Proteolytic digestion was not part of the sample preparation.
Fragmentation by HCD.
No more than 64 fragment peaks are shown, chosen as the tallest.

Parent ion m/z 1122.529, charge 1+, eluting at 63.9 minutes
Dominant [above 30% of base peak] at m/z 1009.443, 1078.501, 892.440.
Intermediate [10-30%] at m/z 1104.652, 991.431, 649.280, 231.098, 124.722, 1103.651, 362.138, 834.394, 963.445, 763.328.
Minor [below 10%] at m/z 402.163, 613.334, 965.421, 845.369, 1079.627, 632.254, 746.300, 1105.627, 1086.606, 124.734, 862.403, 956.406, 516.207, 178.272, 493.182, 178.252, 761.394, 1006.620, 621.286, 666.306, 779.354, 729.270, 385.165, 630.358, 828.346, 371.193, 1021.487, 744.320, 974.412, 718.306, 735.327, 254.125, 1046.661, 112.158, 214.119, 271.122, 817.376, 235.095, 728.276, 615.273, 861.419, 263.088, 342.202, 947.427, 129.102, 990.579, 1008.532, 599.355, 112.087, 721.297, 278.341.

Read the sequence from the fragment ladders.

Precursor record: m/z 1122.529 | charge 1+ | neutral mass 1121.522 Da.

Reading the y ions from the C-terminus, with water plus a proton (19.018) as the start:
y 630.358: +611.340 = residues left unassigned
y 761.394: +131.036 = M
y 892.440: +131.046 = M
y 1021.487: +129.047 = E
Difference between MH+ and the last y ion: 101.04 = T

b ladder, read from the N-terminal end, beginning with a proton (1.007):
b2 231.098: +230.091 = a gap that could be E + T, or M + V
b3 362.138: +131.040 = M
b4 493.182: +131.044 = M
b5 649.280: +156.098 = R
b6 763.328: +114.048 = N
b7 862.403: +99.075 = V
b8 991.431: +129.028 = E
What remains between the final b ion and the whole peptide (MH+, less water)? 113.09 = L/I

Matched to TEMMRNVEL, 1121.521 Da calc. The ladders do not distinguish L from I.

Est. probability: 99%
Explained peaks: immonium R-NH3 (112.087), b2 (231.098), y3-H2O (342.202), b3 (362.138), b4 (493.182), y5-NH3 (613.334), a5 (621.286), y5 (630.358), b5-NH3 (632.254), b5 (649.280), a6 (735.327), b6-NH3 (746.300), y6 (761.394), b6 (763.328), a7 (834.394), b7-NH3 (845.369), b7 (862.403), y7 (892.440), a8 (963.445), b8-NH3 (974.412), b8 (991.431), y8 (1021.487)